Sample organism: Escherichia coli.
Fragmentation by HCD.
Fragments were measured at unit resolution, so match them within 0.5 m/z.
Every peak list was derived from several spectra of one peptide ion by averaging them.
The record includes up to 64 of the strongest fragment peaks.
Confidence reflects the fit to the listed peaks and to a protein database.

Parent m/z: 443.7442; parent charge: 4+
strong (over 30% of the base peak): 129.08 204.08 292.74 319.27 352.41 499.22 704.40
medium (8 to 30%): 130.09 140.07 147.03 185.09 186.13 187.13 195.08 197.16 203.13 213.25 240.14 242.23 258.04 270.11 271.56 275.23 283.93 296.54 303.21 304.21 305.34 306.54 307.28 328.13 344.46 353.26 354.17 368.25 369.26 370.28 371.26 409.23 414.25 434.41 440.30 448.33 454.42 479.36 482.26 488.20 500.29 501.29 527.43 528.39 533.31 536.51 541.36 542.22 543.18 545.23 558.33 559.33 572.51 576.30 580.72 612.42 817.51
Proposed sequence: LKQELANGTLKQEN[Deamidated]GK
Conf.: 99%
Modifications: deamidation on N14
Formula: C75H130N22O27
Matched intensity: 40%
Backbone bonds with an ion: 13 of 15
From protein: Multidrug efflux pump subunit AcrA (acrA, P0AE06)
Taxon: Escherichia coli
Peak identities:
129.08,y1-H2O
147.03,y1
204.08,y2
242.23,b2
319.27,y3
370.28,b3
448.33,y4
482.26,b4-NH3
488.20,y9++
499.22,b4
500.29,b4 isotope
545.23,y10++
558.33,y5-H2O
576.30,y5
612.42,b5
704.40,y6
817.51,y7